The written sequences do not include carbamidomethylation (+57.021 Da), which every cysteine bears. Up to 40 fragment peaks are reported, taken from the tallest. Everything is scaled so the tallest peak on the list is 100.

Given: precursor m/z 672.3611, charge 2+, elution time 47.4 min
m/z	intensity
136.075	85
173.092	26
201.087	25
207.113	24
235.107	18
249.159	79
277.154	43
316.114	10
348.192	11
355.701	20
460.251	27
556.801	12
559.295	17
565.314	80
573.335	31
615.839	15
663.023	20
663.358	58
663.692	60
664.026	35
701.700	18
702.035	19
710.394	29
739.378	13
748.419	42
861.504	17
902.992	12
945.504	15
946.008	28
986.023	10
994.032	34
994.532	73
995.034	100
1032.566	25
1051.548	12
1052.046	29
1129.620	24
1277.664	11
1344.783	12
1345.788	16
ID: [+42.0106]-ATPGNLGSSVLASK [0.90]
PTMs: acetylation on the N-terminus | Monoisotopic mass: 1342.7092 Da | Share of listed intensity explained: 22% | Backbone bonds with an ion: 5 of 13 | Precursor neutral mass: 1342.708 Da
Assignments: y12 2+ (565.314), precursor-H2O 2+ (663.358), y8 (748.419), y11 (1032.566), y12 (1129.620), y9 (861.504), y13 2+ (615.839), y12-NH3 2+ (556.801)

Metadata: organism=Homo sapiens. Experimental condition: strain: JVM2; material: nuclear protein extract; genotype: BioID2-SOX11 fusion; treatment: doxycycline 0.1 ug/mL and biotin 50 uM; time: 24 h; extract: streptavidin pull-down of biotinylated proteins. Proteolysis: trypsin. Fragmentation by HCD; spectra measured on Orbitrap Fusion Lumos.